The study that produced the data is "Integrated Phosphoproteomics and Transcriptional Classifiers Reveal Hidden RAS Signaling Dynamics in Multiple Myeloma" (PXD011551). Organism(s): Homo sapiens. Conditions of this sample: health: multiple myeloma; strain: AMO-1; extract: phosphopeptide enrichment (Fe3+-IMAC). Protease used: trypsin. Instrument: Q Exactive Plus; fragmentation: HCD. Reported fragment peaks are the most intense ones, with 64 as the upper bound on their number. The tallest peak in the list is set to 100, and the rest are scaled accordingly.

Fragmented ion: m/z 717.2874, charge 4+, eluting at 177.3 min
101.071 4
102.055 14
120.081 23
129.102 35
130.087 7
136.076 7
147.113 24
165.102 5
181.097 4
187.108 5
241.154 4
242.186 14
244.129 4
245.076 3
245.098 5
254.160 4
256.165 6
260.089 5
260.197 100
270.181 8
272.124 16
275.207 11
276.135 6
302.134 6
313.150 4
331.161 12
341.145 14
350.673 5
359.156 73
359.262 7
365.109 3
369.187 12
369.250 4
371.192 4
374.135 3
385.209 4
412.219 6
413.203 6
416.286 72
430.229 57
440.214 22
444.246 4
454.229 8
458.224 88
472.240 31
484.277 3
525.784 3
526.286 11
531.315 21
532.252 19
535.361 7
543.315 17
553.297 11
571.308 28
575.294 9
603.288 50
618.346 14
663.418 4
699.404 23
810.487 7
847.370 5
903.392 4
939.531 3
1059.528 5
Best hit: RPDYAPM[+15.9949]ES[+79.9663]S[+79.9663]DEEDEEFQFIKK
Conf.: almost certain
Runners-up: none
Chemical formula: C117H174N28O50P2S; Theoretical neutral mass: 2865.1130 Da; Intensity explained: 26%; Bonds covered: 12 of 21; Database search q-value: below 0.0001; Residues whose order the peaks leave open: R1-P2, E8-E15, F19-I20
Annotated peaks:
b5: 603.29
y1-H2O: 129.10
y1: 147.11
Imm-F: 120.08
b4: 532.25
Imm-E: 102.06
b3: 369.19
y2: 275.21
a5: 575.29
y1-NH3: 130.09
Imm-Y: 136.08
y6: 810.49
y4: 535.36
b6^2: 350.67
b7: 847.37
b2: 254.16
y5: 663.42
Imm-Q: 101.07
y7: 939.53
y8-H2O^2: 525.78
internal-PM[+15.9949]E: 374.14